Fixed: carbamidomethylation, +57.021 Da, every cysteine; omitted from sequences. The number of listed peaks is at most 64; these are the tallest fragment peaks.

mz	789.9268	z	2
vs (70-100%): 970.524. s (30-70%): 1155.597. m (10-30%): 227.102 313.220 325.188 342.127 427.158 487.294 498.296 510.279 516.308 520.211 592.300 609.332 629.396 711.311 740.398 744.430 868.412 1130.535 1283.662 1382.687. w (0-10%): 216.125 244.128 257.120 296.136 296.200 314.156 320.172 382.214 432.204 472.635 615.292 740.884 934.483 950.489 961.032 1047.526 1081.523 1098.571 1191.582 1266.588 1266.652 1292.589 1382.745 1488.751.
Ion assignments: [(516.308, "y5+"), (629.396, "y6+ +I"), (744.430, "y7+ +D"), (970.524, "y9+ +PE"), (1098.571, "y10+ +Q"), (1155.597, "y11+ +G"), (1283.662, "y12+ +Q"), (1382.745, "y13+ +V"), (740.398, "y14++ +P"), (296.200, "b3+ +VPV"), (609.332, "b6+ +QGQ"), (1191.582, "b12+"), (1266.652, "y12-NH3+"), (592.300, "b6-NH3+"), (227.102, "PE internal"), (325.188, "PVQ internal"), (342.127, "PED internal")]
Sequence: VPVQGQPEDIGAQIK (prob. 0.99)
Modifications: none | Formula: C69H115N19O23 | Mass error: -1.4 ppm | Bonds covered: 10 of 14 | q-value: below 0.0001 | Precursor neutral mass: 1577.839 Da | Stretches of unproven order: P7-E8, G11-A12, Q13-K15

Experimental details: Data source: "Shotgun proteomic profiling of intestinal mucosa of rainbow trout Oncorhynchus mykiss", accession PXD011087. In terms of species, the sample is from Oncorhynchus mykiss. Sample details: material: posterior intestinal mucosa; treatment: Yersinia ruckeri biotype 1 (CSF007-82) bath exposure; time: 3 days post exposure; extract: FASP tryptic digest. The digestion used trypsin. Source instrument: TripleTOF 5600.